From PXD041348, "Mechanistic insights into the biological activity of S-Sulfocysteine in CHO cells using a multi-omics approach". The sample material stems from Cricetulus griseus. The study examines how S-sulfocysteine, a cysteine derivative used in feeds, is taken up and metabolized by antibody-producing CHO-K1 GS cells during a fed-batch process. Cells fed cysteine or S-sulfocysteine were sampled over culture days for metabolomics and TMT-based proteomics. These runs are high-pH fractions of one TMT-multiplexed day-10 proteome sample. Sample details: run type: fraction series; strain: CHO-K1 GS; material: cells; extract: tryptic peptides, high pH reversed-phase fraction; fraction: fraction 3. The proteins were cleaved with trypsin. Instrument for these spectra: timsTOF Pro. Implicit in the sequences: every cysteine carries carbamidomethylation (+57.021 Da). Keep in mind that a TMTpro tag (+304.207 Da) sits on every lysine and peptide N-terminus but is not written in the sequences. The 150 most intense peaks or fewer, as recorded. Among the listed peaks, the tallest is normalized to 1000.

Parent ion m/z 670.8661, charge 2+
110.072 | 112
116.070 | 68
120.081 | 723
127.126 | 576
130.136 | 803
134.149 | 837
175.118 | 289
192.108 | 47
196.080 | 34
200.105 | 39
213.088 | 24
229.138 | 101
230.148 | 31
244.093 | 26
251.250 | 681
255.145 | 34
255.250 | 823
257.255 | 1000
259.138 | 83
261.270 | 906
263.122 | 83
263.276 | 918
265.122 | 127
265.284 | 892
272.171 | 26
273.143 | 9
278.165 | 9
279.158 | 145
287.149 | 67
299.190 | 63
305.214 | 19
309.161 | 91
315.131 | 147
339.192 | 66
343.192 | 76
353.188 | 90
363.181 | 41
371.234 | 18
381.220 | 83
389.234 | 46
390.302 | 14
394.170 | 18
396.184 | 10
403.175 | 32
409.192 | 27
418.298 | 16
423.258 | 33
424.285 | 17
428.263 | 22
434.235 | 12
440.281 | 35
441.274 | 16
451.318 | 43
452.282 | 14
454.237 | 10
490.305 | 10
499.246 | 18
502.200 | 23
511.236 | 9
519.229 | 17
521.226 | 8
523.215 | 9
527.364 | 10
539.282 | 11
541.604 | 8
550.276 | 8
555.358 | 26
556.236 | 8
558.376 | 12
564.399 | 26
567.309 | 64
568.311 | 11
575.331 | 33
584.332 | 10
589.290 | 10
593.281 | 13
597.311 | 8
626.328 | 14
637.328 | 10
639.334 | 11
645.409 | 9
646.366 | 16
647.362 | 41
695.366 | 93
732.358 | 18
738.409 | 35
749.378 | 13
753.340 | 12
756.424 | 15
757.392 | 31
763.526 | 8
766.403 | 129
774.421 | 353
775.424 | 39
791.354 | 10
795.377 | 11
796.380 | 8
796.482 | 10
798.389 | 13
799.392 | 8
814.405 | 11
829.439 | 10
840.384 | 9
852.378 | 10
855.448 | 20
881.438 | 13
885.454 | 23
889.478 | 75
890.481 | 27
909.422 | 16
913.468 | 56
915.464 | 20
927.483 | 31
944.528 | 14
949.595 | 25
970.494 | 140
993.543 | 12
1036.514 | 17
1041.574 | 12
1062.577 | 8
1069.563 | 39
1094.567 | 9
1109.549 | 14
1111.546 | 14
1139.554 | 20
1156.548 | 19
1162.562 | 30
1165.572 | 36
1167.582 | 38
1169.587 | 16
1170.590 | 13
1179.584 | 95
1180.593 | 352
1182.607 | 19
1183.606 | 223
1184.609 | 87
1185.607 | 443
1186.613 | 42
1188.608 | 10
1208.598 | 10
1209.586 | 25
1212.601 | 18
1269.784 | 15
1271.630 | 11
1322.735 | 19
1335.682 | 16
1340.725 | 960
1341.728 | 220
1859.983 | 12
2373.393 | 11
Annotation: y1 +R at 175.118; y2 +P at 272.171; y4 +GV at 428.263; y5 +F at 575.331; y6 +A at 646.366; y7 +Q at 774.421; b1 +F at 452.282; b2 +D at 567.309; b3 +Q at 695.366; b4 +A at 766.403; b5 +F at 913.468; b6 +G at 970.494; b7 +V at 1069.563; y2-NH3 at 255.145; y7-NH3 at 757.392; b4-NH3 at 749.378; a1 at 424.285; a4 at 738.409; precursor at 1340.725; immonium F at 120.081; intact tag at 305.214; reporter ion at 127.126; reporter ion at 130.136; reporter ion at 134.149; b2 M+1 at 568.311; y7 M+1 at 775.424; precursor M+1 at 1341.728
Sequence: FDQAFGVPR
Match confidence: 95%
Molecular formula: C56[13C]7H94N14[15N]2O16 | Calculated monoisotopic mass: 1339.7209 Da | Error: -2.4 ppm | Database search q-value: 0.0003 | Protein match: Heat shock protein beta-1 (Hspb1, A0A8C2QII0) | Precursor neutral mass: 1339.718 Da | Cleavage: one end was not made by the enzyme